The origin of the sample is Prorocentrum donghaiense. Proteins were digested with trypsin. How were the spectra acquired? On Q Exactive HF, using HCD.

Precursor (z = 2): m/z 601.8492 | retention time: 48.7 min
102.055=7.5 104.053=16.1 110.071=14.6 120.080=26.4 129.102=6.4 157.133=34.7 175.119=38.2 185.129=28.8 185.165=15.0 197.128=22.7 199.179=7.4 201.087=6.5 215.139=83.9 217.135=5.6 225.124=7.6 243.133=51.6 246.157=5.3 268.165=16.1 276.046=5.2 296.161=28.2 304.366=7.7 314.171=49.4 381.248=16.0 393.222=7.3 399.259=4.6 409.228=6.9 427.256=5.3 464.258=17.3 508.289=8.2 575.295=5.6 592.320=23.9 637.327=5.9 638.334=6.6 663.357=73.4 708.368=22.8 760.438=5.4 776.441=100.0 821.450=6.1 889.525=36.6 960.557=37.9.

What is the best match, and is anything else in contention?
ELAILAQAFAR, secure

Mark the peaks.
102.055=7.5 [a1] 104.053=16.1 [none] 110.071=14.6 [none] 120.080=26.4 [immonium F] 129.102=6.4 [none] 157.133=34.7 [int(LA-CO)] 175.119=38.2 [y1] 185.129=28.8 [int(LA)] 185.165=15.0 [none] 197.128=22.7 [none] 199.179=7.4 [none] 201.087=6.5 [none] 215.139=83.9 [a2] 217.135=5.6 [none] 225.124=7.6 [b2-H2O] 243.133=51.6 [b2] 246.157=5.3 [y2] 268.165=16.1 [none] 276.046=5.2 [none] 296.161=28.2 [b3-H2O] 304.366=7.7 [none] 314.171=49.4 [b3] 381.248=16.0 [none] 393.222=7.3 [y3] 399.259=4.6 [a4] 409.228=6.9 [none] 427.256=5.3 [b4] 464.258=17.3 [y4] 508.289=8.2 [none] 575.295=5.6 [y5-NH3] 592.320=23.9 [y5] 637.327=5.9 [none] 638.334=6.6 [none] 663.357=73.4 [y6] 708.368=22.8 [none] 760.438=5.4 [none] 776.441=100.0 [y7] 821.450=6.1 [none] 889.525=36.6 [y8] 960.557=37.9 [y9].

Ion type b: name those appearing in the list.
b2, b3 and b4.